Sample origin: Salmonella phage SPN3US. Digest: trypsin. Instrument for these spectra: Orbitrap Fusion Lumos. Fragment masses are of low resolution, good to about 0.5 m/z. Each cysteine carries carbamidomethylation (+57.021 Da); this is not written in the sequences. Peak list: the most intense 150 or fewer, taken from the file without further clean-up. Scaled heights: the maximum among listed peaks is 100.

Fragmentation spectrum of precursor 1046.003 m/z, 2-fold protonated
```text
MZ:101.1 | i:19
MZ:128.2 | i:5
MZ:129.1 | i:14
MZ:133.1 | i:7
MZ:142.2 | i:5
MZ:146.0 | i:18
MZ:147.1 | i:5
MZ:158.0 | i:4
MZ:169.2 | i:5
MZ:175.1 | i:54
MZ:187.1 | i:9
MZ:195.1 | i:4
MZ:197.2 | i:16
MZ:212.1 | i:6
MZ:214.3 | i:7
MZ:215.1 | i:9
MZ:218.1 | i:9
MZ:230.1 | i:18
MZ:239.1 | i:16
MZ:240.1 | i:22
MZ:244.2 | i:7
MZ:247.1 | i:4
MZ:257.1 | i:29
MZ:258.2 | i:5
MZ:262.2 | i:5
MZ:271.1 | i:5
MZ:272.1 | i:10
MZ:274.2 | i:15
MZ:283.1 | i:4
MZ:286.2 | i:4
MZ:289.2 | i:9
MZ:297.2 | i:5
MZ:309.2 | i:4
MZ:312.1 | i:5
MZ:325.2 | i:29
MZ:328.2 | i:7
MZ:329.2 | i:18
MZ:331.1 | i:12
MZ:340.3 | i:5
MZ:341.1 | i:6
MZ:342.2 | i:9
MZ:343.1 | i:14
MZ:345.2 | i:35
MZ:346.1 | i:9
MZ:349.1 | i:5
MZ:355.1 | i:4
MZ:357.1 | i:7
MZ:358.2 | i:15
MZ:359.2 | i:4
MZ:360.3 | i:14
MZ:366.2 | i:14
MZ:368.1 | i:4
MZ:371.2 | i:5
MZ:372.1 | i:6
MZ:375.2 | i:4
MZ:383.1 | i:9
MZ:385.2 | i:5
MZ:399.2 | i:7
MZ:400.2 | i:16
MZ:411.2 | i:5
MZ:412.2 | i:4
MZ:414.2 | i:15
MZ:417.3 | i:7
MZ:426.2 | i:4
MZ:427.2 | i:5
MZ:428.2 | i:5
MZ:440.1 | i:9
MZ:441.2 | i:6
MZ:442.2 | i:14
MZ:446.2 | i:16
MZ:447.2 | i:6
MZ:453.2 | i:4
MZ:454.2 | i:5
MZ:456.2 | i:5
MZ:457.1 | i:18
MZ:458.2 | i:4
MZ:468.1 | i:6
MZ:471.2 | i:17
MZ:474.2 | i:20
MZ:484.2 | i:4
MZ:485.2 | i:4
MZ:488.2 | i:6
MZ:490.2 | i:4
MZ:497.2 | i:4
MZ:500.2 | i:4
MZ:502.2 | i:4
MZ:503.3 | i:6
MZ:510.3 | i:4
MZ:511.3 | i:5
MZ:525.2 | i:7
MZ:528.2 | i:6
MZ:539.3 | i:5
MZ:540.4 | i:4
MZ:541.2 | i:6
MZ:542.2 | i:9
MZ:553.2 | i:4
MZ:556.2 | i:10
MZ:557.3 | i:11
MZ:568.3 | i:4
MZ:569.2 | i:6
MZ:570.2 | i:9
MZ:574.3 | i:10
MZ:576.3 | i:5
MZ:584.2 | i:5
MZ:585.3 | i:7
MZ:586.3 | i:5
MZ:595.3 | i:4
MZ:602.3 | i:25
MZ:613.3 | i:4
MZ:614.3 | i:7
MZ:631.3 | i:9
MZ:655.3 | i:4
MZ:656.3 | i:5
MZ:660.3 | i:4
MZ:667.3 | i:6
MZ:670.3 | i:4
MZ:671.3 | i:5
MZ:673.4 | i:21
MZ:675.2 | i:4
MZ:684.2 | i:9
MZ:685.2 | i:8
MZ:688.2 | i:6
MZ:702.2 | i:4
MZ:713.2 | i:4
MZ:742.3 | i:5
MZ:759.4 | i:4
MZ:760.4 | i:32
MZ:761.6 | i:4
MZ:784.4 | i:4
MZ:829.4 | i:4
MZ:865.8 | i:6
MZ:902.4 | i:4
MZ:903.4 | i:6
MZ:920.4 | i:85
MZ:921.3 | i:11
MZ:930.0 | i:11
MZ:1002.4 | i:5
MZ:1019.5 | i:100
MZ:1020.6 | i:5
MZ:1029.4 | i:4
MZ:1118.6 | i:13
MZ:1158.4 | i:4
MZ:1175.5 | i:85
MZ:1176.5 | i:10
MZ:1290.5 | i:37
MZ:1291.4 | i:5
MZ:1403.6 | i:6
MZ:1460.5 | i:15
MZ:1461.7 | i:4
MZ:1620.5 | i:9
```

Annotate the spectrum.
175.1 y_1 +R, 274.2 y_2 +V, 345.2 y_3 +A, 474.2 y_4 +E, 602.3 y_5 +Q, 673.4 y_6 +A, 760.4 y_7 +S, 920.4 y_8 +C, 1019.5 y_9 +V, 1118.6 y_10 +V, 1175.5 y_11 +G, 1290.5 y_12 +D, 1403.6 y_13 +L, 215.1 b_2 +LT, 343.1 b_3 +Q, 471.2 b_4 +Q, 631.3 b_5 +C, 688.2 b_6 +G, 158.0 y_1-NH3, 257.1 y_2-NH3, 328.2 y_3-NH3, 456.2 y_4-H2O, 457.1 y_4-NH3, 585.3 y_5-NH3, 655.3 y_6-H2O, 656.3 y_6-NH3, 742.3 y_7-H2O, 902.4 y_8-H2O, 903.4 y_8-NH3, 1002.4 y_9-NH3, 930.0 y_17-H2O++, 197.2 b_2-H2O, 325.2 b_3-H2O, 453.2 b_4-H2O, 454.2 b_4-NH3, 613.3 b_5-H2O, 614.3 b_5-NH3, 670.3 b_6-H2O, 671.3 b_6-NH3, 784.4 b_7-NH3, 187.1 a_2, 660.3 a_6, 458.2 y_4-NH3 isotope, 761.6 y_7 isotope, 921.3 y_8 isotope, 1020.6 y_9 isotope, 1176.5 y_11 isotope, 1291.4 y_12 isotope

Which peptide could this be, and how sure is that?
LTQQCGLDGVVCSAQEAVR [very high]

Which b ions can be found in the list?
b2, b3, b4, b5 and b6.

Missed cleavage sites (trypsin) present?
Zero.

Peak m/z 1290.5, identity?
m/z 1290.5: y_12, the last 12 residues (DGVVCSAQEAVR), charge 1+.

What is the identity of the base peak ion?
At m/z 1019.5 the ion is y_9, which denotes the last 9 residues (VCSAQEAVR), charge 1+.